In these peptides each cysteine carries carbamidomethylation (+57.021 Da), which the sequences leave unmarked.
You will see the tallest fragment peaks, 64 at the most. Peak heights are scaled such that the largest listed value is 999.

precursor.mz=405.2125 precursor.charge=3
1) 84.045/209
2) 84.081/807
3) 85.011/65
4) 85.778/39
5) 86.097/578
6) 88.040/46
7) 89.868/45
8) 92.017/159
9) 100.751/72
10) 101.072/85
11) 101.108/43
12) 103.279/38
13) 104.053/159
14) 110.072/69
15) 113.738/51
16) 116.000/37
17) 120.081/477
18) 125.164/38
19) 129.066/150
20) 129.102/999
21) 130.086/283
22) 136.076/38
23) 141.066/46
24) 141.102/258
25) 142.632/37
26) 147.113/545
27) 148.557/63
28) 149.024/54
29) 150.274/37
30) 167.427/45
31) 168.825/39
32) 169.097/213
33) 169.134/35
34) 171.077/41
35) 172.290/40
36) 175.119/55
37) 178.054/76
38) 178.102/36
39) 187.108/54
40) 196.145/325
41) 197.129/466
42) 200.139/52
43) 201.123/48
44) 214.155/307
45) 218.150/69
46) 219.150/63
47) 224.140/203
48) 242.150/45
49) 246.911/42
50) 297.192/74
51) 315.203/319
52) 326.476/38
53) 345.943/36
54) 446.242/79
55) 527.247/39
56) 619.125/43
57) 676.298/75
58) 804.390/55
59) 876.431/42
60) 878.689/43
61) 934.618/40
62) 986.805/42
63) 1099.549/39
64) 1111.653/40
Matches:
1. QLPAKDDMPAK - confident, 99%
Modified residues: none
Precursor mass error: -1.3 ppm
Backbone bonds with an ion: 7 of 10
Order not fixed by the main ion series: Q1-L2, P3-A4
Assigned peaks: {"y_1": 147.113, "y_2": 218.150, "y_3": 315.203, "y_4": 446.242, "y_6": 676.298, "y_7": 804.390, "b_2": 242.150, "y_1-H2O": 129.102, "y_1-NH3": 130.086, "y_2-H2O": 200.139, "y_2-NH3": 201.123, "y_3-H2O": 297.192, "b_2-H2O": 224.140, "a_1": 101.072, "a_2": 214.155, "int(PAKDD)": 527.247, "Imm-Q-NH3": 84.045, "Imm-K-NH3": 84.081, "Imm-L/I": 86.097, "Imm-D": 88.040, "Imm-K": 101.108, "Imm-M": 104.053}

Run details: Proteins were subjected to digestion with trypsin. Instrument of acquisition: Q Exactive.